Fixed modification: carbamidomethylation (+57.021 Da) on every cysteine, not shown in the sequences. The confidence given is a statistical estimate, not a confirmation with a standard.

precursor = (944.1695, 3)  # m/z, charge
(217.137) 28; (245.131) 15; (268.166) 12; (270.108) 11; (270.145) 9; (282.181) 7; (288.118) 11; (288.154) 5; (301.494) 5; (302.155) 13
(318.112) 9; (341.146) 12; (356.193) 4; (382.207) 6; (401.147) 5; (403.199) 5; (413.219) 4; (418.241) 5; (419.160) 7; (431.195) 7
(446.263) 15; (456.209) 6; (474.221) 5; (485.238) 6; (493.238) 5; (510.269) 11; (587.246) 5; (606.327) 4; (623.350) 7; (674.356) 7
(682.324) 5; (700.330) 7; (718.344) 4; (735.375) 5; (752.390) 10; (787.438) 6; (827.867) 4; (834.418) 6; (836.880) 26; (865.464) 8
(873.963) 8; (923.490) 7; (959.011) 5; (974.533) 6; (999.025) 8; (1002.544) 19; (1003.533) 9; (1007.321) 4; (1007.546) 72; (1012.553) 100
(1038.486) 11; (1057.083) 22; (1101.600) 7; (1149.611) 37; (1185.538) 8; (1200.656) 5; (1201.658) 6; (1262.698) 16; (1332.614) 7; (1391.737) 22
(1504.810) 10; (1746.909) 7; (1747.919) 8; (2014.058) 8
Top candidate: LMGETSVVPAVNQIELHPQLQQSGVR
Estimated probability: 99%
Competing matches: none in contention
Molecular formula: C122H204N36O39S; Calculated monoisotopic mass: 2829.4807 Da; Precursor mass error: +2.1 ppm; Measured neutral mass: 2829.487 Da; Residues the ladder does not order: L1-M2, T5-V7, N12-Q13, P18-Q19, S23-R26
Identified fragments:
m/z 1012.55: y9
m/z 1007.55: y18^2
m/z 1149.61: y10
m/z 217.14: a2
m/z 1057.08: y19^2
m/z 1391.74: y12
m/z 1262.70: y11
m/z 245.13: b2
m/z 302.16: b3
m/z 268.17: int. VPA
m/z 270.11: int. GET-H2O
m/z 510.27: int. PAVNQ
m/z 288.12: int. GET
m/z 1504.81: y13
m/z 270.15: int. TSV-H2O
m/z 318.11: int. MGE
m/z 2014.06: y18
m/z 865.46: y15-NH3^2
m/z 999.03: y18-NH3^2
m/z 873.96: y15^2
m/z 1747.92: y15 isotope
m/z 623.35: y11-NH3^2
m/z 700.33: b7-H2O
m/z 674.36: y6
m/z 1746.91: y15
m/z 431.20: b4
m/z 923.49: y16^2
m/z 419.16: int. MGET
m/z 787.44: y7
m/z 382.21: int. PAVN
m/z 485.24: int. NQIE
m/z 288.15: int. TSV
m/z 418.24: y4
m/z 959.01: y17^2
m/z 1200.66: y22^2
m/z 403.20: a4
m/z 356.19: int. NQI
m/z 718.34: b7

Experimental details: Sample from Streptomyces peucetius subsp. caesius. The enzyme used for digestion was trypsin. Peptides were fragmented with HCD and the spectra were recorded on Q Exactive HF.